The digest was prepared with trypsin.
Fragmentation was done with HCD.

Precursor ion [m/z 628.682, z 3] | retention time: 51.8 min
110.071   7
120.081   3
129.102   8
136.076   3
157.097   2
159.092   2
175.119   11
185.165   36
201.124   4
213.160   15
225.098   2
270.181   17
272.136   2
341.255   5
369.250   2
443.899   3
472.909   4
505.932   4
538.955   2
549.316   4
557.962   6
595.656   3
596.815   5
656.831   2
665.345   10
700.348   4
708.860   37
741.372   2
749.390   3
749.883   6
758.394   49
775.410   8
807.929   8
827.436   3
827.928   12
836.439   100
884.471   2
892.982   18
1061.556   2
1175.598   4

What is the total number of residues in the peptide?
Length: 16 residues.

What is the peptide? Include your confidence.
VLGVVSHNFRPEFINR
Confidence: 99%

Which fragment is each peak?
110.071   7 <Imm-H>
120.081   3 <Imm-F>
129.102   8 <int GV-CO>
136.076   3 <none>
157.097   2 <int GV>
159.092   2 <none>
175.119   11 <y1>
185.165   36 <a2>
201.124   4 <none>
213.160   15 <b2>
225.098   2 <int SH>
270.181   17 <b3>
272.136   2 <y2-NH3>
341.255   5 <a4>
369.250   2 <b4>
443.899   3 <none>
472.909   4 <none>
505.932   4 <none>
538.955   2 <y13 3+>
549.316   4 <y4>
557.962   6 <y14 3+>
595.656   3 <y15 3+>
596.815   5 <y9 2+>
656.831   2 <y10-NH3 2+>
665.345   10 <y10 2+>
700.348   4 <y11-NH3 2+>
708.860   37 <y11 2+>
741.372   2 <none>
749.390   3 <y12-H2O 2+>
749.883   6 <y12-NH3 2+>
758.394   49 <y12 2+>
775.410   8 <y6>
807.929   8 <y13 2+>
827.436   3 <y14-H2O 2+>
827.928   12 <y14-NH3 2+>
836.439   100 <y14 2+>
884.471   2 <y15-NH3 2+>
892.982   18 <y15 2+>
1061.556   2 <y8-NH3>
1175.598   4 <y9-NH3>